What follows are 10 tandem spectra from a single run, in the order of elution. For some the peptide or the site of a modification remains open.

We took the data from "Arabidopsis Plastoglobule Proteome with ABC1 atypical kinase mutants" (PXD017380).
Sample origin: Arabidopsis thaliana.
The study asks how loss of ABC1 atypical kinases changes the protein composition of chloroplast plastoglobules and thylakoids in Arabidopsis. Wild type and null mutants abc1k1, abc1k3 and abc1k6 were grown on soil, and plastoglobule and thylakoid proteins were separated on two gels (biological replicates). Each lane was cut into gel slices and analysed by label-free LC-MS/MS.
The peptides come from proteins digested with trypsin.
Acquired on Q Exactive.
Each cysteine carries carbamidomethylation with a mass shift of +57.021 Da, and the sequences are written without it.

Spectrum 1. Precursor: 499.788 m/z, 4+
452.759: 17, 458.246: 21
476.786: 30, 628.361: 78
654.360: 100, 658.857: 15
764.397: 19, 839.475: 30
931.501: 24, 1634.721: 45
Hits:
- IGPDTKVYGIIGKPVSHSK - strong, 90%
Molecular formula: C91H150N24O26
Precursor neutral mass: 1995.123 Da
Residues whose order the peaks leave open: G2-G9, G12-K13, P14-V15, S16-K19
Interpreted peaks: 654.360 y6 | 628.361 y18(3+) | 476.786 y9(2+) | 839.475 y8 | 931.501 b9 | 458.246 y4

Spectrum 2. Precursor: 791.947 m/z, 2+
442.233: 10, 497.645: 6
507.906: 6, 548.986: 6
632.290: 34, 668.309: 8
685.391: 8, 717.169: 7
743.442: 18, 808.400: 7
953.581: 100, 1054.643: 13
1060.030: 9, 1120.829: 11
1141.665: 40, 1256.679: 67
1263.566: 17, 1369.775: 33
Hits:
- NVLDSTPLPTRLEK - strong, 90%
Molecular formula: C69H119N19O23
Precursor neutral mass: 1581.879 Da
Residues whose order the peaks leave open: N1-V2, P7-L8, P9-K14
Interpreted peaks: 953.581 y8 | 1256.679 y11 | 1141.665 y10 | 1369.775 y12 | 743.442 y6 | 1054.643 y9 | 442.233 b4 | 685.391 y12(2+)

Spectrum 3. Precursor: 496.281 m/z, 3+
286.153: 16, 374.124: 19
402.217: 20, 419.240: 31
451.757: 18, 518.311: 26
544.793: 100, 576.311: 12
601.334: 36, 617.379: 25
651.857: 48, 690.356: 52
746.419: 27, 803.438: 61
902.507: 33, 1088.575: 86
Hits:
- AITLGEVLNSKGER - very strong, 99%
Molecular formula: C63H111N19O22
Precursor neutral mass: 1485.821 Da
Residues whose order the peaks leave open: A1-I2, G5-E6, S10-R14
Interpreted peaks: 544.793 y10(2+) | 1088.575 y10 | 803.438 y7 | 690.356 y6 | 651.857 y12(2+) | 601.334 y11(2+) | 902.507 y8 | 451.757 y8(2+) | 286.153 y2-18 | 576.311 y5

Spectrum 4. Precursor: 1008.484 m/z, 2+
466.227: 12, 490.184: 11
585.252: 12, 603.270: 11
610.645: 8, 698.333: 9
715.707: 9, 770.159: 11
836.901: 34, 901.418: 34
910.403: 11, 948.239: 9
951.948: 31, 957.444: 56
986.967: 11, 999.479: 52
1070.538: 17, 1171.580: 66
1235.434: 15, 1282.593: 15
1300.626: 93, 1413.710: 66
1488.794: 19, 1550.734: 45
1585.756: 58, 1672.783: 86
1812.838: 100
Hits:
- LTESGDIETIGRYDFDGK - very strong, 99%
Molecular formula: C87H134N22O33
Precursor neutral mass: 2014.953 Da
Residues whose order the peaks leave open: G5-D6, G11-D14, F15-D16, G17-K18
Interpreted peaks: 1812.838 b16 | 1300.626 y11 | 1672.783 y15 | 1413.710 y12 | 1171.580 y10 | 1585.756 y14 | 957.444 y8 | 999.479 precursor-18(2+) | 1550.734 b14 | 836.901 y15(2+) | 901.418 y16(2+) | 951.948 y17(2+) | 1070.538 y9 | 1282.593 y11-18 | 585.252 b6-18 | 466.227 y4 | 603.270 b6 | 698.333 b7-18

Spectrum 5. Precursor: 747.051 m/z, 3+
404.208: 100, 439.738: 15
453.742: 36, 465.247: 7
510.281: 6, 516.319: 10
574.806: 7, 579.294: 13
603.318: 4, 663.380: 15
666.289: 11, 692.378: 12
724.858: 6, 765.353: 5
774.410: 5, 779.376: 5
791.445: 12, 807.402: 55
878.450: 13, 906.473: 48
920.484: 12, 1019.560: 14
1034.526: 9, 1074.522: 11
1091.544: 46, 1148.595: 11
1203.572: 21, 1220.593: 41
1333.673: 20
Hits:
- LILEVSST(+79.97)PAEITQQLMASK - very weak, 30%
- LILEVSS(+79.97)TPAEITQQLMASK - very weak, 5%
- LILEVS(+79.97)STPAEITQQLMASK - very weak, 5%
Precursor neutral mass: 2238.131 Da
Interpreted peaks for the first candidate: 906.473 y8 | 1091.544 b10 | 1220.593 b11 | 453.742 y8(2+) | 1333.673 b12 | 1019.560 y9 | 1148.595 y10 | 574.806 y10(2+) | 510.281 y9(2+)

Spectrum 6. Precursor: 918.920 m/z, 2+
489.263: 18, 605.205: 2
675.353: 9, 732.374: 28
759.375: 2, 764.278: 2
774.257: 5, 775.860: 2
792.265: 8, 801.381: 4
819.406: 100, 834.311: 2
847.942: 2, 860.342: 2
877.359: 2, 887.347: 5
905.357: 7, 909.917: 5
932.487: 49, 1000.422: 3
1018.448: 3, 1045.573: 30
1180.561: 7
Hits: unknown
Precursor neutral mass: 1835.825 Da

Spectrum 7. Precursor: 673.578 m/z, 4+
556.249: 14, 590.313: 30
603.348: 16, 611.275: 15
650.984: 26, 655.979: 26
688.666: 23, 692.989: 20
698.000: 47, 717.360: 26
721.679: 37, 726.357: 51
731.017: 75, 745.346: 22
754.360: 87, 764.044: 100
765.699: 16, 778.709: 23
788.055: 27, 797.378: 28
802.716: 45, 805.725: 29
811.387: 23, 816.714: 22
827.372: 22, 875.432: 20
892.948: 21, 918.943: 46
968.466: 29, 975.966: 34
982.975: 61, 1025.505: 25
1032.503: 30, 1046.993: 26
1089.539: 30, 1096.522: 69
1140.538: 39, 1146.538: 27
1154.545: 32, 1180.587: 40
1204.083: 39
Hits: unassigned
Precursor neutral mass: 2690.283 Da

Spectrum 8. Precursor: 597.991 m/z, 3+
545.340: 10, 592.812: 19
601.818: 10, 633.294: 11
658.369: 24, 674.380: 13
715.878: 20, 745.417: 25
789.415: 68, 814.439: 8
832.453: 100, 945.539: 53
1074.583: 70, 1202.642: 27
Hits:
- TLFDLQEISAEIREK - very strong, 99%
Molecular formula: C79H130N20O27
Precursor neutral mass: 1790.951 Da
Residues whose order the peaks leave open: T1-L2, I12-K15
Interpreted peaks: 832.453 y7 | 1074.583 y9 | 789.415 y13(2+) | 945.539 y8 | 1202.642 y10 | 745.417 y6 | 658.369 y11(2+) | 715.878 y12(2+) | 592.812 y10-18(2+) | 674.380 y5 | 545.340 y4 | 601.818 y10(2+) | 814.439 y7-18

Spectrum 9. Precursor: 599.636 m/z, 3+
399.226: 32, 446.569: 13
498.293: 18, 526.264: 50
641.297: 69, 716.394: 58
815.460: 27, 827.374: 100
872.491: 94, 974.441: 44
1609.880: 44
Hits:
- ADVLVPDIFWDYTSR - strong, 90%
Molecular formula: C84H121N19O25
Precursor neutral mass: 1795.886 Da
Residues whose order the peaks leave open: A1-L4, P6-I8, Y12-R15
Interpreted peaks: 827.374 y6 | 641.297 y5 | 526.264 y4 | 974.441 y7 | 399.226 b4 | 498.293 b5

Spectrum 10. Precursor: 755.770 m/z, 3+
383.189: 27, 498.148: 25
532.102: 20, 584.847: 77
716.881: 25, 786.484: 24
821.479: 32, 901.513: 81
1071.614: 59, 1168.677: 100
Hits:
- APESPLLLYLPGIDGTGLGLIR - weak, 60%
Precursor neutral mass: 2264.288 Da
Interpreted peaks: 1168.677 y12 | 901.513 y9 | 584.847 y12(2+) | 1071.614 y11 | 821.479 b8 | 786.484 y8